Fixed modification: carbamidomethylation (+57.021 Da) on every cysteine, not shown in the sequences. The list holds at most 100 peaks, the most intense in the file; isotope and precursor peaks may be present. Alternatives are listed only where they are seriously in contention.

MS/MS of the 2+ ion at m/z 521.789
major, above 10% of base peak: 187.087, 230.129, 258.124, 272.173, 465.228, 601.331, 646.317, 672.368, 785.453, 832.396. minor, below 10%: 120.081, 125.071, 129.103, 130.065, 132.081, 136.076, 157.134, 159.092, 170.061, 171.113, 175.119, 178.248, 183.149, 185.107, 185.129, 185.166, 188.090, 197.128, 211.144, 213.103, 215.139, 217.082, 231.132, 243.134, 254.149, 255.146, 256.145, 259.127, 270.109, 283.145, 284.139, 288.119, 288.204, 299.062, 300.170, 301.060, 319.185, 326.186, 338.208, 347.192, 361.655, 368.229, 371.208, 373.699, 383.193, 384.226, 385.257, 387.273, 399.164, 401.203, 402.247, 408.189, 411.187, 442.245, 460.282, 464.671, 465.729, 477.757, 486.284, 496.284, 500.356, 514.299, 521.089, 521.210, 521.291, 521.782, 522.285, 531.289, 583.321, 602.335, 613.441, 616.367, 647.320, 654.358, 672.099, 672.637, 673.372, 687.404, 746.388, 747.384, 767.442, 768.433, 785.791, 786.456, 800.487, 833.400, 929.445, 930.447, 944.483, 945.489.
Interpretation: AWIASEIPR
Match probability: 99%
Runners-up: -
Modifications: none
Calculated monoisotopic mass: 1041.5607 Da
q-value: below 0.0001
Residues whose order the peaks leave open: A1-W2
What each peak is:
- IA-CO internal, 157.134
- imm W, 159.092
- y1, 175.119
- IA internal, 185.129
- EI-CO internal, 215.139
- SE internal, 217.082
- a2, 230.129
- a2 iso1, 231.132
- EI internal, 243.134
- y2-NH3, 255.146
- b2, 258.124
- b2 iso1, 259.127
- ASE-H2O internal, 270.109
- y2, 272.173
- ASE internal, 288.119
- WI internal, 300.170
- y3-NH3, 368.229
- b3, 371.208
- y7-H2O^2+, 384.226
- y3, 385.257
- IASE internal, 401.203
- b4, 442.245
- y8-NH3^2+, 477.757
- y4-H2O, 496.284
- y4, 514.299
- y5-H2O, 583.321
- y5, 601.331
- y5 iso1, 602.335
- y6-H2O, 654.358
- y6, 672.368
- y6 iso1, 673.372
- y7-H2O, 767.442
- y7-NH3, 768.433
- y7, 785.453
- y7 iso1, 786.456
Looks chimeric with: LPWDENIR, charge 2, m/z 521.77; its peaks: b2 211.144, y2 288.204, y3 402.247, y4 531.289, y5 646.317, y6 832.396, y7 929.445

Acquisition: Material from Moorella thermoacetica ATCC 39073 was analysed. Sample details: strain: ATCC 39073. enzyme=trypsin. Instrument and fragmentation method: Orbitrap Fusion Lumos, HCD.